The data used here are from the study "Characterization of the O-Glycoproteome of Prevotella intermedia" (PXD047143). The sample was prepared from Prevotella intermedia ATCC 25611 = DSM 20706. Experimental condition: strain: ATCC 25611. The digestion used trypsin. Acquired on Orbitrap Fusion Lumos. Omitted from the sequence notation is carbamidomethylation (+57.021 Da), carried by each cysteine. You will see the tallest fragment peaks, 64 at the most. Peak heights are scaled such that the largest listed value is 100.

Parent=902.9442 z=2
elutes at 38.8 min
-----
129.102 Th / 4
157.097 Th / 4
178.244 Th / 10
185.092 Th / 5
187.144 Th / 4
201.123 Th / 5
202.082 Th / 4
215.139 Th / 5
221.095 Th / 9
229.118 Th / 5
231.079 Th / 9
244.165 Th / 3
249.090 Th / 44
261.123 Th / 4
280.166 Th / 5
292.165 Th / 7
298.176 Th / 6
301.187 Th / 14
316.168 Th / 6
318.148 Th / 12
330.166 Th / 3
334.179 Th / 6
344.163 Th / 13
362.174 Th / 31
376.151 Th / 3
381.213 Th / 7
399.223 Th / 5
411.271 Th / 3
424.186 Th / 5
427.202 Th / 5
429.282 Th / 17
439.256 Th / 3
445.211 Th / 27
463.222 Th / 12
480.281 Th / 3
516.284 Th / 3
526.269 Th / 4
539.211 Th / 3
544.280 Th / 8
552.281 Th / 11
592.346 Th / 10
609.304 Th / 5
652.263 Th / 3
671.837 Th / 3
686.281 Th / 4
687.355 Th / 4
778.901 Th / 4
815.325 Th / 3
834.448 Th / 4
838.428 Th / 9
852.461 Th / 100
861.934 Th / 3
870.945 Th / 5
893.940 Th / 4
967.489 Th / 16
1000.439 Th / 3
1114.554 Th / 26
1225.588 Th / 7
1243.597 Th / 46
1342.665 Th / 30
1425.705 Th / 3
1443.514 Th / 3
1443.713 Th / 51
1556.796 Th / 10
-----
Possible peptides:
- M[+15.9949]TITVEFDPYYKGPK (firm, 99%)
Chemical formula: C84H125N17O25S | Error: -0.8 ppm | Share of listed intensity explained: 85% | Backbone bonds with an ion: 11 of 14 | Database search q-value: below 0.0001 | Measured neutral mass: 1803.874 Da | Residues the ladder does not order: M1-T2, P9-Y10, P14-K15
Peak assignments: 244.165: y2; 301.187: y3; 429.282: y4; 592.346: y5; 852.461: y7; 967.489: y8; 1114.554: y9; 1243.597: y10; 1342.665: y11; 671.837: y11 2+; 1443.713: y12; 1556.796: y13; 778.901: y13 2+; 249.090: b2; 362.174: b3; 463.222: b4; 129.102: y1-H2O; 411.271: y4-H2O; 1225.588: y10-H2O; 1425.705: y12-H2O; 185.092: b2-CH4SO; 231.079: b2-H2O; 298.176: b3-CH4SO; 344.163: b3-H2O; 399.223: b4-CH4SO; 445.211: b4-H2O; 544.280: b5-H2O; 221.095: a2; 334.179: a3; 870.945: p-CH4SO 2+; 893.940: p-H2O 2+; 187.144: int TI-CO; 201.123: int TV; 215.139: int TI; 229.118: int VE; 261.123: int PY; 292.165: int YK; 330.166: int TVE; 376.151: int DPY; 424.186: int PYY; 539.211: int DPYY; 552.281: int PYYK; 609.304: int PYYKG